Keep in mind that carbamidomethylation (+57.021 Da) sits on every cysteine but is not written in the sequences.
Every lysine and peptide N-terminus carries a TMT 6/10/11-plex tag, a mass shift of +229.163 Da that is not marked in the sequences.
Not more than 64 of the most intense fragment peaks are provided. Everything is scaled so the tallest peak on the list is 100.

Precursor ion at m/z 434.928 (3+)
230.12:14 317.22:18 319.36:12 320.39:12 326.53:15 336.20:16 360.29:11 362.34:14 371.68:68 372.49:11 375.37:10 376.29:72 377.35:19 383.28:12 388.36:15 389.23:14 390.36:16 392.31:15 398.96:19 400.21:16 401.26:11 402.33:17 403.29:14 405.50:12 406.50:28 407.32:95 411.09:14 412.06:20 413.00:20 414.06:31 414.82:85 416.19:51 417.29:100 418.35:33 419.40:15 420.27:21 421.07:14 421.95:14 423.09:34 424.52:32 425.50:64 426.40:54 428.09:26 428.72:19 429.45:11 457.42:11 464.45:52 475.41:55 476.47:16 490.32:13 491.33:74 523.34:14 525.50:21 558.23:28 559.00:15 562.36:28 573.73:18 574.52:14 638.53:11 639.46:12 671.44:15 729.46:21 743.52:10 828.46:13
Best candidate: DTDPAVVK, very high, 99%
Elemental formula: C52[13C]8H101N11[15N]2O18
Calculated monoisotopic mass: 1301.7597 Da
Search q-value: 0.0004
Order not shown by the fragments: D1-D3, P4-A5
Assigned peaks: 317.22 = a1; 371.68 = y5++; 376.29 = y1; 377.35 = y1 13C; 414.82 = b6++; 457.42 = y2-H2O; 464.45 = b7++; 475.41 = y2; 476.47 = y2 13C; 729.46 = b5; 828.46 = b6

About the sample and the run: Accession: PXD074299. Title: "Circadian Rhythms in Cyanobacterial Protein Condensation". Organism: Synechococcus elongatus PCC 7942 = FACHB-805. Pellet and supernatant proteins chloroform-methanol extracted, trypsin digested, TMT labelled and fractionated; nano C18 Reprosil column, 180 min ACN gradient, Orbitrap Fusion Lumos DDA top20 HCD. Experimental condition: strain: PCC 7942; time: dawn; extract: soluble supernatant fraction. Digestion of the proteins employed trypsin. Fragmentation was carried out by CID, with Orbitrap Fusion Lumos as the instrument. MS2 resolution: low (0.5 m/z tolerance).